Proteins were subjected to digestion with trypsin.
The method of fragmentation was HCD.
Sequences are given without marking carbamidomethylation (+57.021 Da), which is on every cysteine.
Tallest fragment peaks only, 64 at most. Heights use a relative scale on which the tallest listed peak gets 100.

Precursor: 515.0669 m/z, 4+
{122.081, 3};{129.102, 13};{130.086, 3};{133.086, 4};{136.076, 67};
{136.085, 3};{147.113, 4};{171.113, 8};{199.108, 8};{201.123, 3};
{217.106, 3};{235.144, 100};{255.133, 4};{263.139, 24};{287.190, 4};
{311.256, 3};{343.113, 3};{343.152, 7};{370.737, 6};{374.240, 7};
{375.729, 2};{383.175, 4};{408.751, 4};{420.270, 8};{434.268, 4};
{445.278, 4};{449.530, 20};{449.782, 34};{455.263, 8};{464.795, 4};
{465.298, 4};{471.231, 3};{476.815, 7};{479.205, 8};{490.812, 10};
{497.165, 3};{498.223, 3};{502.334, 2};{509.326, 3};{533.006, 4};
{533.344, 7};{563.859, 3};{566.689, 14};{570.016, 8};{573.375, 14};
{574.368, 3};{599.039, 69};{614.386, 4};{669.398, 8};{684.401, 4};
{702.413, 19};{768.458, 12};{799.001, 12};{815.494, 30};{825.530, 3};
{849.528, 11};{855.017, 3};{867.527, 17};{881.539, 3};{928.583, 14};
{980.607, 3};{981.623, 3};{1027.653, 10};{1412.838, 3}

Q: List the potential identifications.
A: YVPTAGKLTVVILEAKNLK
Match probability: 0.99

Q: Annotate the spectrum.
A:
* 147.113 = y1
* 374.240 = y3
* 502.334 = y4
* 573.375 = y5
* 287.190 = y5^2+
* 702.413 = y6
* 815.494 = y7
* 928.583 = y8
* 464.795 = y8^2+
* 1027.653 = y9
* 563.859 = y10^2+
* 614.386 = y11^2+
* 509.326 = y14^3+
* 799.001 = y15^2+
* 533.006 = y15^3+
* 849.528 = y16^2+
* 566.689 = y16^3+
* 599.039 = y17^3+
* 449.530 = y17^4+
* 263.139 = b2
* 129.102 = y1-H2O
* 130.086 = y1-NH3
* 684.401 = y6-H2O
* 235.144 = a2
* 171.113 = PT-CO internal
* 199.108 = PT internal
* 201.123 = TV internal
* 455.263 = PTAGK internal
* 136.076 = imm Y
* 449.782 = y17^4+ isotope
* 465.298 = y8^2+ isotope
* 533.344 = y15^3+ isotope